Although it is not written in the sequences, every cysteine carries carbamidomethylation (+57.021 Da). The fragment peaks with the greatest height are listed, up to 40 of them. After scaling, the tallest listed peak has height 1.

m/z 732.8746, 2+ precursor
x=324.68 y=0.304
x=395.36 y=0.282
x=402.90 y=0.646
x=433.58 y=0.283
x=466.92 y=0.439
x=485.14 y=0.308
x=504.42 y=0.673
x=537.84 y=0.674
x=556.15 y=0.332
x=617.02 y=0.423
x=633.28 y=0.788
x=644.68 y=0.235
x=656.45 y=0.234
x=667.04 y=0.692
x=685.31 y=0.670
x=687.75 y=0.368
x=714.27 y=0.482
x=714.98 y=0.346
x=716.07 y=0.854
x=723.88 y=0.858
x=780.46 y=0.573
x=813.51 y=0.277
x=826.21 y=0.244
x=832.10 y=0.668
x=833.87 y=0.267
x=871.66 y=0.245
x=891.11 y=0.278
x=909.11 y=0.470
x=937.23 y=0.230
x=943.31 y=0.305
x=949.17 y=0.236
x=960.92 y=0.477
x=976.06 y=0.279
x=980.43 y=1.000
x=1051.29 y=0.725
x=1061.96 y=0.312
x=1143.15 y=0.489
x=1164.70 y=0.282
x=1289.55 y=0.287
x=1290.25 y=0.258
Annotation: 402.90 [y3], 633.28 [y5], 780.46 [y6], 909.11 [y7], 980.43 [y8], 1051.29 [y9], 1164.70 [y10], 485.14 [b6], 556.15 [b7], 685.31 [b8], 832.10 [b9], 1290.25 [b13], 943.31 [b10-H2O], 723.88 [p-H2O 2+]
Candidate peptides:
1. AAASLAAEFETVER | 0.99
Chemical formula: C63H101N17O23
Calculated mass: 1463.7256 Da
Explained intensity: 44%
Cleavages seen: 8 of 13
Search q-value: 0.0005
Protein match: DNA ligase (ligA, A0A2T5IMC0)
Residues: 522-535
Organism: Trichococcus patagoniensis

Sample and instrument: The sample was obtained from Trichococcus patagoniensis. Experimental condition: strain: DSM 18806T; material: cells; treatment: growth at 30 °C; extract: French press lysate, in-gel tryptic digest; fraction: gel slice a. Cleaved with trypsin. Mass spectrometer: LTQ Orbitrap. Fragmentation method: CID. The fragment scans are low resolution (about ±0.5 m/z).